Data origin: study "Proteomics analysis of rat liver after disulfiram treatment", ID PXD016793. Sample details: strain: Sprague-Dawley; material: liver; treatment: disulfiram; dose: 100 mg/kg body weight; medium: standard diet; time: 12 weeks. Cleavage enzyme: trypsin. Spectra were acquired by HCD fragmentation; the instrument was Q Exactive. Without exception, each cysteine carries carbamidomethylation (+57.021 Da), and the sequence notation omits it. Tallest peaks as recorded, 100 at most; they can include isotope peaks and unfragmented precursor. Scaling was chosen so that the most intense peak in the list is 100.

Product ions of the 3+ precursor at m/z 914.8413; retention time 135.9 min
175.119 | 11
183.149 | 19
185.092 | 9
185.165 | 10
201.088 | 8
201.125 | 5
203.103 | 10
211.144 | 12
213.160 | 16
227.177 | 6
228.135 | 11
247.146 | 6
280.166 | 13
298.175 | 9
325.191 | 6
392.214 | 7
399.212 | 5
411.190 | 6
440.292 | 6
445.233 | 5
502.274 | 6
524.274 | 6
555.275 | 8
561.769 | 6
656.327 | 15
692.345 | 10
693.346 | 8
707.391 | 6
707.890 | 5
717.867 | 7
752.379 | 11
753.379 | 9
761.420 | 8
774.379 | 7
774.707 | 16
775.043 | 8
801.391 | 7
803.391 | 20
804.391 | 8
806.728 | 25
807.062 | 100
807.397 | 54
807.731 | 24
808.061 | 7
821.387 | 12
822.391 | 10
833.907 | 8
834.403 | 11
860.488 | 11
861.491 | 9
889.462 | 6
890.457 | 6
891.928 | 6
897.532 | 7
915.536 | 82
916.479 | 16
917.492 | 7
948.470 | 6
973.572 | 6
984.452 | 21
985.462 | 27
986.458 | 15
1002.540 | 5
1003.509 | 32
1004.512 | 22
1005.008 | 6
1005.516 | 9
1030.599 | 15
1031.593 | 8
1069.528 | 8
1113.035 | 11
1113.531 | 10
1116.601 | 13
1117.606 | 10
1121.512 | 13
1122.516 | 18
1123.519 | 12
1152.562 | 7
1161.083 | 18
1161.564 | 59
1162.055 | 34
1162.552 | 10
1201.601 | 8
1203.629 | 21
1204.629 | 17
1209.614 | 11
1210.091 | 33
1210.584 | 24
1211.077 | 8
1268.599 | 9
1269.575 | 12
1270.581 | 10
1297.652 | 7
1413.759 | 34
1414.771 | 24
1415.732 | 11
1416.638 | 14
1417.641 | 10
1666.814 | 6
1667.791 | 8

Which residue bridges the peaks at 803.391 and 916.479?
A gap of 113.088 fits leucine or isoleucine (L/I), residue mass 113.084.

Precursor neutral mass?
2741.502 Da, found by subtracting 1.00728 from the m/z and multiplying the difference by 3.

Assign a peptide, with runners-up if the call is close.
{"VLVQVSYAIGVAEPLSISIFTYGTSK": "99%"}

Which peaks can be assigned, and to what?
m/z 392.214: y(4)
m/z 555.275: y(5)
m/z 656.327: y(6)
m/z 803.391: y(7)
m/z 916.479: y(8)
m/z 1003.509: y(9)
m/z 1116.601: y(10)
m/z 1203.629: y(11)
m/z 1413.759: y(13)
m/z 707.391: y(13)^2
m/z 213.160: b(2)
m/z 440.292: b(4)
m/z 860.488: b(8)
m/z 973.572: b(9)
m/z 1030.599: b(10)
m/z 185.165: a(2)
m/z 228.135: GVA internal
m/z 280.166: PLS-18 internal
m/z 298.175: PLS internal
m/z 707.890: y(13)^2 13C
m/z 804.391: y(7) 13C
m/z 861.491: b(8) 13C
m/z 1004.512: y(9) 13C
m/z 1005.516: y(9) 13C2
m/z 1117.606: y(10) 13C
m/z 1204.629: y(11) 13C
m/z 1414.771: y(13) 13C